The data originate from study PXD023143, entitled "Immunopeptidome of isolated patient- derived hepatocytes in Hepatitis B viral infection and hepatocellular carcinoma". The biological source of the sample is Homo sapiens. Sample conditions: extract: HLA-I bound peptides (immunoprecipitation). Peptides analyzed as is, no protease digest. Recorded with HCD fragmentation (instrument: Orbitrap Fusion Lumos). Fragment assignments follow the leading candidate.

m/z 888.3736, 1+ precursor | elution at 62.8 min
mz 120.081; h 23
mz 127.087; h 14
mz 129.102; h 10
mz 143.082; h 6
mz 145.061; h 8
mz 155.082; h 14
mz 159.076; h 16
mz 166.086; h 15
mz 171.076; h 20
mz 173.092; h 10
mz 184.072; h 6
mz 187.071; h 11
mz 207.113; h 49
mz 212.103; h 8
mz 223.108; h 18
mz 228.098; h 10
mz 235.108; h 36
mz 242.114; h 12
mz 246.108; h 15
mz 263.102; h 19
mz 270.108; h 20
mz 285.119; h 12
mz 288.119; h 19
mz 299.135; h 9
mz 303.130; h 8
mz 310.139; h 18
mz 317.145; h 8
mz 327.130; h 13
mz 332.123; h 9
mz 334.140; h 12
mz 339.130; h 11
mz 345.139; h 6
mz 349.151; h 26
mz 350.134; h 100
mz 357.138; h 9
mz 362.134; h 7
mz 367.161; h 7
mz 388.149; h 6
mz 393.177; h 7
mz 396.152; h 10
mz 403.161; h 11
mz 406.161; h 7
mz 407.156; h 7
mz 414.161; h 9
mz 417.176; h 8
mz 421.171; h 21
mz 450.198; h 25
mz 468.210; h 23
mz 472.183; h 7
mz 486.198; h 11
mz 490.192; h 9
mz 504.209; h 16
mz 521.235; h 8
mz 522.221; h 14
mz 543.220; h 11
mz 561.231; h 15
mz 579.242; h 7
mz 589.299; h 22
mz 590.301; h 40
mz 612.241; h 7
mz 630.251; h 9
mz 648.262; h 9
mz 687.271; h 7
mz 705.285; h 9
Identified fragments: y1 at 166.09; y2 at 223.11; y3 at 310.14; y4 at 367.16; y5 at 468.21; b2 at 235.11; b3 at 350.13; b4 at 421.17; b5 at 522.22; b6 at 579.24; y4-H2O at 349.15; y5-H2O at 450.20; y6-H2O at 521.24; b4-H2O at 403.16; b5-H2O at 504.21; b6-H2O at 561.23; b7-H2O at 648.26; b8-H2O at 705.29; a2 at 207.11; a4 at 393.18; internal GS at 145.06; internal AT-H2O at 155.08; internal TG at 159.08; internal AT at 173.09; internal DA at 187.07; internal TGS-H2O at 228.10; internal TGS at 246.11; internal FD at 263.10; internal DAT-H2O at 270.11; internal DAT at 288.12; internal TGSG at 303.13; internal ATGS at 317.15; internal FDA at 334.14; internal DATG at 345.14; F immonium at 120.08
Proposed peptide: SFDATGSGF [firm]
Modified residues: none; Chemical formula: C39H53N9O15; Precursor mass error: +0.2 ppm; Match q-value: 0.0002; Source protein: Plectin (PLEC, Q15149); Organism: Homo sapiens; Order not shown by the fragments: S1-F2